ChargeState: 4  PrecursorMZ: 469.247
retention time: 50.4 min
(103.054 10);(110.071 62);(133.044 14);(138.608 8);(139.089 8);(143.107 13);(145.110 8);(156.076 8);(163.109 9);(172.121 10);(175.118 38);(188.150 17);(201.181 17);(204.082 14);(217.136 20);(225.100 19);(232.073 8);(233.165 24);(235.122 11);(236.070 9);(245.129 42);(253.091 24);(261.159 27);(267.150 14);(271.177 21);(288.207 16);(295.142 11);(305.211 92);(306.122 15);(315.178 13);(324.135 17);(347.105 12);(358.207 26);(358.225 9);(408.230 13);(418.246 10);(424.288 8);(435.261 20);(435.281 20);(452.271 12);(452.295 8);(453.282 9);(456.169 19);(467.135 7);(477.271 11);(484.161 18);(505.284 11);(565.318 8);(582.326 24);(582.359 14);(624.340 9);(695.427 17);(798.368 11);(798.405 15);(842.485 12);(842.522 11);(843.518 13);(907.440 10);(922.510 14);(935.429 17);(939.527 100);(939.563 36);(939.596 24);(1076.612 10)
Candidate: (+304.21)-FC(+57.02)ADHPFLFFIR
Assignment confidence: 0.99
Mods: an iTRAQ 8-plex tag on the N-terminus and carbamidomethylation on C2; Calculated monoisotopic mass: 1872.9652 Da; Intensity explained: 44%; Bonds covered: 9 of 11; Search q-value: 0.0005; Protein: Serpin domain-containing protein (SERPINB9, A0ABI7XTT4); Position in protein: 420-431; Observed mass: 1872.959 Da
Fragment annotation: {"110.07": "immonium H", "175.12": "y1", "271.18": "y2-NH3", "288.21": "y2", "305.21": "intact tag", "418.25": "y3-NH3", "424.29": "a1", "435.26": "y3", "452.27": "b1", "484.16": "int. C(+57.02)ADH", "565.32": "y4-NH3", "582.33": "y4", "695.43": "y5", "798.37": "b4", "842.49": "y6", "907.44": "a5", "922.51": "y7-NH3", "935.43": "b5", "939.53": "y7", "1076.61": "y8"}

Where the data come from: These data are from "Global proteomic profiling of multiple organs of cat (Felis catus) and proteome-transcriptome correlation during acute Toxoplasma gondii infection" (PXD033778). The biological source of the sample is Felis catus. Sample conditions: time: 7 days post-infection. Proteolysis was carried out with trypsin. Instrument = TripleTOF 5600.